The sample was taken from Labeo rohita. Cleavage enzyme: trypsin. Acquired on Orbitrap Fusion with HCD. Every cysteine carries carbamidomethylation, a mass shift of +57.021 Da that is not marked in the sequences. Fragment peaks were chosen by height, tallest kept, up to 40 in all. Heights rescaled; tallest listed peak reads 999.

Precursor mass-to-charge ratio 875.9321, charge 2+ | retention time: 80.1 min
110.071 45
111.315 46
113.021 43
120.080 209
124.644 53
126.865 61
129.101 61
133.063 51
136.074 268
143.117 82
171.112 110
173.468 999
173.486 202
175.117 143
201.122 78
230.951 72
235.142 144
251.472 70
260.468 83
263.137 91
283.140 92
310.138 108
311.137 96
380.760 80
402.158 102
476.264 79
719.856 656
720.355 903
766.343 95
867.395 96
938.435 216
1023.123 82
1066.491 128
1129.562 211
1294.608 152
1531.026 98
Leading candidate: VASAQDLQAFEDELSK [very likely]
Formula: C75H119N19O29; Calculated mass: 1749.8421 Da; Mass error: +4.3 ppm; Share of listed intensity explained: 20%; Measured neutral mass: 1749.850 Da; Residues whose order the peaks leave open: V1-A2, S3-Q5, D6-L7, F10-D12, E13-K16
Annotated peaks:
mz,ion
120.080,F immonium
129.101,y1-H2O
143.117,a2
171.112,b2
402.158,SAQD internal
476.264,y4
867.395,y7
938.435,y8
1066.491,y9
1294.608,y11